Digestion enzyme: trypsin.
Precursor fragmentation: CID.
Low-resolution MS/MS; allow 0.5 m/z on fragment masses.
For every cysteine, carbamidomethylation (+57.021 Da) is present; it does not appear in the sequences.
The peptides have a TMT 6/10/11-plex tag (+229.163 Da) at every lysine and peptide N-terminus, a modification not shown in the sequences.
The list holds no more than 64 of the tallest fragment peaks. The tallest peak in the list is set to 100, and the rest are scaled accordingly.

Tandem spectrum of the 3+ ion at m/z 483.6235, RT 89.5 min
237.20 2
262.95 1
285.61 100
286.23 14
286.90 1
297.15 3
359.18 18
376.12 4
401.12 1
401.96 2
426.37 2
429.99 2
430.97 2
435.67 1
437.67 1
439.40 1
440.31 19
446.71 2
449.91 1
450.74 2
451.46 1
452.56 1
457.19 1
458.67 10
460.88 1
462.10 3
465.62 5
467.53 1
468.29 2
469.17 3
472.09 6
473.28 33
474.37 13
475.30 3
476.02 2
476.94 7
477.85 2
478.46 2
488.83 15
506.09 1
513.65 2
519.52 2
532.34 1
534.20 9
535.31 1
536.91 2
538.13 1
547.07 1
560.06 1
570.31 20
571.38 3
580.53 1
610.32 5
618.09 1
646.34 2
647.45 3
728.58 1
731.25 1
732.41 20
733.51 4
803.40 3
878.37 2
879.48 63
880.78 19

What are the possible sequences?
#1 LYPEFPPK, 0.95

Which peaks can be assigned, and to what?
237.20: y2++; 285.61: y3++; 359.18: y4++ or y1-NH3+; 376.12: y1+; 440.31: b5++; 472.09: y6++; 473.28: y2+; 474.37: y2+ M+1; 488.83: b6++; 570.31: y3+; 571.38: y3+ M+1; 732.41: b4+; 733.51: b4+ M+1; 879.48: b5+